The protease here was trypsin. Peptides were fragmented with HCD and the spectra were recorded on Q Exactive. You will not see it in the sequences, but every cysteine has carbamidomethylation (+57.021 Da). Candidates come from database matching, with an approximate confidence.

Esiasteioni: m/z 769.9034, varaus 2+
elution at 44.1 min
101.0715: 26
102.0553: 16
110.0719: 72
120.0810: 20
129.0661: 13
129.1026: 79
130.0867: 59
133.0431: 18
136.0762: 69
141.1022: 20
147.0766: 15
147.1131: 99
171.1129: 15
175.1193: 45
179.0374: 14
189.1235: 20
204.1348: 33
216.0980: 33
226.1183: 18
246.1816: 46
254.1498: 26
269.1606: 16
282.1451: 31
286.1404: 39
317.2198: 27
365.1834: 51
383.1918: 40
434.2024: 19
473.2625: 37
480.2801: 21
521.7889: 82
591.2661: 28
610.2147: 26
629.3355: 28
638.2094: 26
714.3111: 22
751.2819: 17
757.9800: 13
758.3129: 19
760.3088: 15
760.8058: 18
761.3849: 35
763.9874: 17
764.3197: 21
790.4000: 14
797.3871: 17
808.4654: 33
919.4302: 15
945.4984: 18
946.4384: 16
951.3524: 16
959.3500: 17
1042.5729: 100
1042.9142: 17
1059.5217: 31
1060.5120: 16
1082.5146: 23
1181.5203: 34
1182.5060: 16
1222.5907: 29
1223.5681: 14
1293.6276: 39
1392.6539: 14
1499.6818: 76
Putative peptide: (-17.03)-QAVTNPHNTLYAVK (confidence 99%)
Formula: C69H107N19O21 | Calculated mass: 1537.7889 Da | Intensity explained: 57% | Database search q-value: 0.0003 | Order taken from the database: Q1-V3, N8-T9
Ion assignments: {"101.0715": "imm(Q)", "110.0719": "imm(H)", "129.1026": "y1-H2O", "130.0867": "y1-NH3", "136.0762": "imm(Y)", "147.1131": "y1", "171.1129": "internal-AV", "216.0980": "internal-TN", "246.1816": "y2", "254.1498": "a3", "282.1451": "b3", "317.2198": "y3", "365.1834": "b4-H2O", "383.1918": "b4", "473.2625": "y8^2", "480.2801": "y4", "521.7889": "y9^2", "629.3355": "y11^2", "761.3849": "parent-NH3^2", "808.4654": "y7", "946.4384": "b9", "1042.5729": "y9", "1059.5217": "b10", "1222.5907": "b11", "1293.6276": "b12"}